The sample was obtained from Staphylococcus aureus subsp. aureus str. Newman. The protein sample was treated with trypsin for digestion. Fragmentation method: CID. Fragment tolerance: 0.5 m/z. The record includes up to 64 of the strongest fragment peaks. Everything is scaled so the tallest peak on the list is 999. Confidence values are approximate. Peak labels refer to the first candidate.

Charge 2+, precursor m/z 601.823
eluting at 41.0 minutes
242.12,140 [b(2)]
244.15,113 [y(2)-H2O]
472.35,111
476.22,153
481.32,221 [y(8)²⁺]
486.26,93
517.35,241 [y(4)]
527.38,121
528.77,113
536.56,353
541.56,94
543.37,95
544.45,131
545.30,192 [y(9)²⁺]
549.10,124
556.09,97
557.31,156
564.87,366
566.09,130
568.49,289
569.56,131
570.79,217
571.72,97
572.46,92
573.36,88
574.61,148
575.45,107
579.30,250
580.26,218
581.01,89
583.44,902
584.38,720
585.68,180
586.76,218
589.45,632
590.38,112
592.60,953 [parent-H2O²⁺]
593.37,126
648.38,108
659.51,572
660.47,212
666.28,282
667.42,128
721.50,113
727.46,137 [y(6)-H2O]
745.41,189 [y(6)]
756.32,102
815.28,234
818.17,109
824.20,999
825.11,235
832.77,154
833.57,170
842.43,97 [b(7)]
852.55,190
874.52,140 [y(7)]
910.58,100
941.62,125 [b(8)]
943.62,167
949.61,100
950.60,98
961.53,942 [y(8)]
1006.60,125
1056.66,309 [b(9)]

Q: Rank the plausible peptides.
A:
1) LQSELDRVDK (99%)

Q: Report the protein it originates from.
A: Valine--tRNA ligase (valS, A6QHJ8), residues 825 to 834.

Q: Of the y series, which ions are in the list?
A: y4, y6, y7, y8 and y9.

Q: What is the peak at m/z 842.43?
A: The peak at m/z 842.43 comes from b(7), that is, the first 7 residues (LQSELDR), charge 1+.

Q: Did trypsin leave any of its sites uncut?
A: Missed after R7; count 1.